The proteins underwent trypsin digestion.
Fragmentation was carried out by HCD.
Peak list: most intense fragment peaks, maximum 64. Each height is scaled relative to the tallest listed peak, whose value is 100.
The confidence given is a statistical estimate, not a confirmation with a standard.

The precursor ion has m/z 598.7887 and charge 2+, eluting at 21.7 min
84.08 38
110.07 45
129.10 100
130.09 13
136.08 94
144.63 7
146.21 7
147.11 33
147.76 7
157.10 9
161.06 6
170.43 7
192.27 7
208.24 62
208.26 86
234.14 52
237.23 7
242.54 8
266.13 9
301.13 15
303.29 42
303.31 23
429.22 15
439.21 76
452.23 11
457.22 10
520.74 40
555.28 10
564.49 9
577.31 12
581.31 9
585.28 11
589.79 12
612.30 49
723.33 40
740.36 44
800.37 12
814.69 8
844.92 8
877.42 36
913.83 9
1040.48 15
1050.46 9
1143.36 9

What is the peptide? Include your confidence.
GVYHQGGTYSK
ID confidence: confident, 99%

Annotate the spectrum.
- y1, 147.11
- y2, 234.14
- y5, 555.28
- y6, 612.30
- y7, 740.36
- y8, 877.42
- y8++, 439.21
- y9, 1040.48
- y9++, 520.74
- b2, 157.10
- b4, 457.22
- b5, 585.28
- b8, 800.37
- b10, 1050.46
- y1-NH3, 130.09
- y7-NH3, 723.33
- a2, 129.10
- a4, 429.22
- parent-H2O++, 589.79
- internal HQ, 266.13
- internal YH, 301.13
- Imm-K-NH3, 84.08
- Imm-H, 110.07
- Imm-Y, 136.08

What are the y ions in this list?
y1, y2, y5, y6, y7, y8 and y9.

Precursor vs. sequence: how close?
That is an error of +0.6 ppm, since the calculated m/z is 598.7884.

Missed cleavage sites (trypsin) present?
None were missed.

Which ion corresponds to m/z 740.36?
The ion at m/z 740.36 is y7, corresponding to the last 7 residues (QGGTYSK), charge 1+.